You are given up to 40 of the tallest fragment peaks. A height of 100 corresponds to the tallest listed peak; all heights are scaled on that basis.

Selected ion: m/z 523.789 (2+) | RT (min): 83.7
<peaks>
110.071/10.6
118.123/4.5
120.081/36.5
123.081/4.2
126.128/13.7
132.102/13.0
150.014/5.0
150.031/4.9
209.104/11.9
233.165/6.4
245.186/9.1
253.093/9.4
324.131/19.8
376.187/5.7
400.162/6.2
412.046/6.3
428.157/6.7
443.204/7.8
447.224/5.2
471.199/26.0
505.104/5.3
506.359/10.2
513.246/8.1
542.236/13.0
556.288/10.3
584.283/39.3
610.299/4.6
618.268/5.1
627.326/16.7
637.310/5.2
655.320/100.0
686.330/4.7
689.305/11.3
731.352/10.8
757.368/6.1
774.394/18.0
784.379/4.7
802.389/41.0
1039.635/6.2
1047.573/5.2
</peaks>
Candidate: AHDFLAFIL
Match confidence: 0.99
Runners-up: none in contention
PTMs: none; Formula: C52H75N11O12; Calculated monoisotopic mass: 1045.5597 Da; Cleavages seen: 7 of 8; Protein: G1/S-specific cyclin-D3 (CCND3, P30281); Position in protein: 157-165
Peak annotations: imm H 110.071, imm F 120.081, y1 132.102, b2 209.104, y2 245.186, internal HD 253.093, b3 324.131, internal DFL 376.187, internal HDF 400.162, a4 443.204, internal DFLA 447.224, b4 471.199, internal HDFL 513.246, a5 556.288, b5 584.283, a6 627.326, b6-H2O 637.310, b6 655.320, a7 774.394, b7-H2O 784.379, b7 802.389

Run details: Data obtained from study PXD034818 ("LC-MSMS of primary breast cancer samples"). Sample organism: Homo sapiens. Conditions of this sample: material: primary breast tumour tissue; clinical group: breast cancer; treatment: none (no chemotherapy before resection); extract: MHC class I-associated peptides. Take into account that no protease digestion was applied to these peptides. Recorded on Orbitrap Fusion.